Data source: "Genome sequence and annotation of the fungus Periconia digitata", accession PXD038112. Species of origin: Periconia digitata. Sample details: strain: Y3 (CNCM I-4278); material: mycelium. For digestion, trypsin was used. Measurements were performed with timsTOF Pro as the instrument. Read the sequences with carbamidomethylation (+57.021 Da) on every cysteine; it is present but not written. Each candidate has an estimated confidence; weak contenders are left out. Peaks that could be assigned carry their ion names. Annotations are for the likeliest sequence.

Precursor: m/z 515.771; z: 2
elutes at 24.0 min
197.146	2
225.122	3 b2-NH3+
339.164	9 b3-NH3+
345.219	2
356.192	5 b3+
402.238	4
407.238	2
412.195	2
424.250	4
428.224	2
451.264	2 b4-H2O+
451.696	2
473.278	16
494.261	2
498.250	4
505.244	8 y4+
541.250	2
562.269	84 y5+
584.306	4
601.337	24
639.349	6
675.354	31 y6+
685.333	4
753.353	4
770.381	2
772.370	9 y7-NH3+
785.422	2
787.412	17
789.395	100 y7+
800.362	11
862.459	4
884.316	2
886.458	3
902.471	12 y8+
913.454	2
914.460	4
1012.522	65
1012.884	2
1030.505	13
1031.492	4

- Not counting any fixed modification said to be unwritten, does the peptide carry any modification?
  Modifications to report: none.

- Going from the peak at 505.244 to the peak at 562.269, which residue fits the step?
  Difference 57.025, in line with glycine (G) (residue mass 57.021).

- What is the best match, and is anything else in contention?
  QINIGGWSR
Assignment confidence: 99%
Lower-ranked matches: none found

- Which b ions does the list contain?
  b3.